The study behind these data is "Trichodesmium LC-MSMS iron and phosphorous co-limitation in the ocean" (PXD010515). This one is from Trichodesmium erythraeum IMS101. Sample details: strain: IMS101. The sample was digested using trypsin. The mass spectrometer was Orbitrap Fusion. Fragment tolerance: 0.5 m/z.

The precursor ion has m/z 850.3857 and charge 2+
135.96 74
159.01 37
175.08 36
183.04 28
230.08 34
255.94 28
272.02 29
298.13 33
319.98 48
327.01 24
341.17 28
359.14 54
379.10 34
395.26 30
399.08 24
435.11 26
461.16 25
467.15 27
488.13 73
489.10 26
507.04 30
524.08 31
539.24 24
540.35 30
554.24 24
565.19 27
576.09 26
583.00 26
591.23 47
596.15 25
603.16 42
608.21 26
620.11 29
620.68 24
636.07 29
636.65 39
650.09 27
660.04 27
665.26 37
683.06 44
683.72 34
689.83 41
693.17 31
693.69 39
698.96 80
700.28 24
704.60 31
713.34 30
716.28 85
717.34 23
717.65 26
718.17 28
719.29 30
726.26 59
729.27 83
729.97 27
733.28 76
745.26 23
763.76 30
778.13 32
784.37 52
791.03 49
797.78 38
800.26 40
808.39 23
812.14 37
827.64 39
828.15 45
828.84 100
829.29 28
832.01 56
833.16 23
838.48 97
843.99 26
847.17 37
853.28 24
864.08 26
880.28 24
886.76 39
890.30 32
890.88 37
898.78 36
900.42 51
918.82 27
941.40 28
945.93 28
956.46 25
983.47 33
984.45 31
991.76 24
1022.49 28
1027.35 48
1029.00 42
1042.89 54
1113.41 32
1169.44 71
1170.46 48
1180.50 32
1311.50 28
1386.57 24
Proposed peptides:
1) GDFFGEM[Oxidation]AILDESPR	99%
Chemical formula: C74H110N18O26S | Calculated mass: 1698.7559 Da | Share of listed intensity explained: 17% | Cleavages seen: 10 of 14 | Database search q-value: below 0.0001 | Protein's organism: Trichodesmium erythraeum | Neutral mass: 1698.757 Da | Stretches of unproven order: G1-F3, E6-M7, A8-I9
Fragment annotation:
* 716.28 = y6
* 488.13 = y4
* 359.14 = y3
* 900.42 = y8
* 319.98 = b3
* 603.16 = y5
* 800.26 = b7
* 175.08 = y1
* 524.08 = b5
* 272.02 = y2
* 341.17 = y3-H2O
* 467.15 = b4
* 489.10 = y4 M+1
* 853.28 = b8-H2O
* 717.34 = y6 M+1